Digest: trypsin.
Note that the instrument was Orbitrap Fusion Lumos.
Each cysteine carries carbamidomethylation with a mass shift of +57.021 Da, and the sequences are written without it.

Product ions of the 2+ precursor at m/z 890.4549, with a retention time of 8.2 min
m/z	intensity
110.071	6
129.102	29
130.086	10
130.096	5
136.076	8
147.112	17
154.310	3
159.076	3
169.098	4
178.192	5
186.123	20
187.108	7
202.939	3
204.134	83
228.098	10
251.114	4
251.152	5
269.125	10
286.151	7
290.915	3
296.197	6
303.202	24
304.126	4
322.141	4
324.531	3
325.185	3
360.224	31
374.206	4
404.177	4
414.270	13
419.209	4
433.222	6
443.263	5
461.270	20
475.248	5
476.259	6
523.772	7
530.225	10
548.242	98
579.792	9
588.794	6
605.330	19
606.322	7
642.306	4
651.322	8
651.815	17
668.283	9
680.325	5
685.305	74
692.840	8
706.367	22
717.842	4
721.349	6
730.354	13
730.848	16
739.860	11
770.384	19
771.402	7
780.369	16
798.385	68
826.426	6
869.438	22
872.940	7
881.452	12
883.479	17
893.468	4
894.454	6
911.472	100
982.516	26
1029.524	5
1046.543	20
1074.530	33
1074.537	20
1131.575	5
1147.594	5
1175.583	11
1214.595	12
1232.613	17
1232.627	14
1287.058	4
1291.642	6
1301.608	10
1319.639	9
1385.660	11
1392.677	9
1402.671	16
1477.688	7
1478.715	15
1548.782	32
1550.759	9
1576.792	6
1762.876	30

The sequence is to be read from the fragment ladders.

Converting the precursor at m/z 890.4549 (2+) to neutral mass gives 1778.895 Da.

y ions, from the C-terminus, starting at water plus a proton (19.018):
y1 147.112: +128.094 = K
y2 204.134: +57.022 = G
y3 303.202: +99.068 = V
y4 360.224: +57.022 = G
y5 461.270: +101.046 = T
y7 605.330: +144.060 = a gap (could be G + S, in either order)
y8 706.367: +101.037 = T
y9 869.438: +163.071 = Y
y10 982.516: +113.078 = L/I
The whole peptide (MH+) lies 797.39 above the last y ion, matching a gap, left open

Stepping through the b ions from the N-terminus, beginning from a proton (1.007):
b2 286.151: +285.144 = a gap (could be E + R, or V + W, in either order)
b3 433.222: +147.071 = F
b4 548.242: +115.020 = D
b5 685.305: +137.063 = H
b6 798.385: +113.080 = L/I
b7 911.472: +113.087 = L/I
b8 1074.537: +163.065 = Y
b9 1175.583: +101.046 = T
b10 1232.613: +57.030 = G
b11 1319.639: +87.026 = S
b? 1576.792: +257.153 = a gap (could be E + K, or R + T, in either order)
MH+ - H2O - last b ion: 185.10 = a gap (could be A + N, or G + K, or G + Q, in either order)

Together the steps give [285.144 Da]FDHLLYTGSTGVGK, with each open stretch written as its mass. Any L could be I.

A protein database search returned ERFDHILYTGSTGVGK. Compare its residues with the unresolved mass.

285.144: ER, 285.144 by calculation
The whole peptide comes to 1778.895 Da, against 1778.895 measured.

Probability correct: 0.99
Matched peaks:
- y1+, 147.112
- y2+, 204.134
- y3+, 303.202
- y4+, 360.224
- y5+, 461.270
- y7+, 605.330
- y8+, 706.367
- y9+, 869.438
- y10+, 982.516
- b2+, 286.151
- b3+, 433.222
- b4+, 548.242
- b5+, 685.305
- b6+, 798.385
- b7+, 911.472
- b8+, 1074.537
- b9+, 1175.583
- b10+, 1232.613
- b11+, 1319.639
- b13+, 1477.688
- b14+, 1576.792
- y1-H2O+, 129.102
- y1-NH3+, 130.086
- y2-H2O+, 186.123
- y2-NH3+, 187.108
- y5-H2O+, 443.263
- b2-NH3+, 269.125
- b5-NH3+, 668.283
- b6-H2O+, 780.369
- b7-H2O+, 893.468
- b7-NH3+, 894.454
- b9-NH3++, 579.792
- b10-H2O+, 1214.595
- b11-H2O+, 1301.608
- b11-H2O++, 651.322
- b11-NH3++, 651.815
- b12-H2O+, 1402.671
- b13-H2O++, 730.354
- b13-NH3++, 730.848
- a7+, 883.479
- a8+, 1046.543
- a9+, 1147.594
- a11+, 1291.642
- a14+, 1548.782
- parent-H2O++, 881.452
- int. TG, 159.076
- int. HI, 251.152
- int. YTG-H2O, 304.126
- int. YTG, 322.141
- Imm-H, 110.071
- Imm-Y, 136.076